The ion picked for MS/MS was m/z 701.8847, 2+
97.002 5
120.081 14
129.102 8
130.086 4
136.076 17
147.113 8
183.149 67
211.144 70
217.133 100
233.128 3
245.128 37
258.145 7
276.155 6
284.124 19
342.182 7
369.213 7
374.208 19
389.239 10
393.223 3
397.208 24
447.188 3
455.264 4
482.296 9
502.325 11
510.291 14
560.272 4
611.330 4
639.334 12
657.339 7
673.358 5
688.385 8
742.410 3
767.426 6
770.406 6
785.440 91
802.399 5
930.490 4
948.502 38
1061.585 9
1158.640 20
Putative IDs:
* PFPLYPGELLEK | very strong
Molecular formula: C69H103N13O18 | Calculated monoisotopic mass: 1401.7544 Da | Share of listed intensity explained: 92% | Bond coverage: 9 of 11 | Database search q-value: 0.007 | Precursor neutral mass: 1401.755 Da
Ion assignments: 120.081 = F immonium, 129.102 = y(1)-H2O, 130.086 = y(1)-NH3, 136.076 = Y immonium, 147.113 = y(1), 183.149 = int(PL-CO), 211.144 = int(PL), 217.133 = a(2), 245.128 = b(2), 258.145 = y(2)-H2O, 276.155 = y(2), 284.124 = int(PGE), 342.182 = b(3), 374.208 = int(PLY), 389.239 = y(3), 393.223 = y(7)++, 397.208 = int(PGEL), 447.188 = int(YPGE), 455.264 = b(4), 502.325 = y(4), 510.291 = int(PGELL), 639.334 = int(PGELLE), 688.385 = y(6), 767.426 = y(7)-H2O, 785.440 = y(7), 930.490 = y(8)-H2O, 948.502 = y(8), 1061.585 = y(9), 1158.640 = y(10)

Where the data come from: organism=Mus musculus. Mitochondria isolated, digitonin-solubilised, blue native PAGE, 48 gel slices, in-gel trypsin digestion, LC-MS/MS on Q Exactive, MaxQuant iBAQ. The sample: strain: C2C12; material: differentiated myotubes, mitochondrial fraction; treatment: pulsed SILAC heavy arginine and lysine; time: 7 hours labelling. The digest was prepared with trypsin. Spectra were recorded on Q Exactive using HCD fragmentation.